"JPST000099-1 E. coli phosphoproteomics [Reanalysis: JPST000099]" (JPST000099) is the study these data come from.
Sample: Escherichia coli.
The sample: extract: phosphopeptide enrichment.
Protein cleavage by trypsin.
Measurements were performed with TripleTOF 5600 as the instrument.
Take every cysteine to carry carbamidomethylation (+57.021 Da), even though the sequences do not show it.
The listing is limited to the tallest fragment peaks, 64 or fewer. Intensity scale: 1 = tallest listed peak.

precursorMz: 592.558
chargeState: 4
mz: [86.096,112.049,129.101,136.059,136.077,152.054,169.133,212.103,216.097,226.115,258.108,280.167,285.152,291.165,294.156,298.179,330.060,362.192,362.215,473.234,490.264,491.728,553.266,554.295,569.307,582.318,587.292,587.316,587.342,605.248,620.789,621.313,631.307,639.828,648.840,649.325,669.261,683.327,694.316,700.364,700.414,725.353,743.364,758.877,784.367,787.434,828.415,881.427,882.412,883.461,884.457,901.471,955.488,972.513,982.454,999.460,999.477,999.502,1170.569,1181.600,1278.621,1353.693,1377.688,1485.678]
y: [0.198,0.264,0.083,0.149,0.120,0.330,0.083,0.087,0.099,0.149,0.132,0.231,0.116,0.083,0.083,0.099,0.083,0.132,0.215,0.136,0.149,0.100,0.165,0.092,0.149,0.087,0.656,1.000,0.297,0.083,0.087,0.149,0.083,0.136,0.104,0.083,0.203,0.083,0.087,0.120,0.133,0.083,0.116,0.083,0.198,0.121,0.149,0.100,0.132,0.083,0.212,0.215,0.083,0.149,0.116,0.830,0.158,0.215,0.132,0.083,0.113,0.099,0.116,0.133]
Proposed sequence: SQTVHFQGNPVTVANSIPQAGSK, 0.90
Formula: C102H163N31O34 | Calculated mass: 2366.1979 Da | Share of listed intensity explained: 45% | Bonds covered: 10 of 22 | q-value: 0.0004 | Protein: Thiol peroxidase (tpx, P0A864) | Observed mass: 2366.203 Da | Residues the ladder does not order: S1-Q2, T3-H5, F6-Q7, G8-N9, P10-V13, S16-I17, Q19-A20, G21-K23
Interpreted peaks:
* 587.316 = y6
* 999.460 = b9
* 901.471 = y9
* 884.457 = y9-NH3
* 86.096 = immonium L/I
* 553.266 = b5
* 569.307 = y6-H2O
* 972.513 = y10
* 490.264 = y5
* 828.415 = b7
* 473.234 = y5-NH3
* 787.434 = y8
* 285.152 = y6-H2O++
* 982.454 = b9-NH3
* 1377.688 = b13-H2O
* 1278.621 = b12-H2O
* 491.728 = b9-NH3++
* 216.097 = b2
* 212.103 = int(NP)
* 883.461 = y9-H2O
* 129.101 = y1-H2O
* 291.165 = y3
* 294.156 = y6++
* 683.327 = b6-NH3
* 725.353 = b14-NH3++
* 955.488 = y10-NH3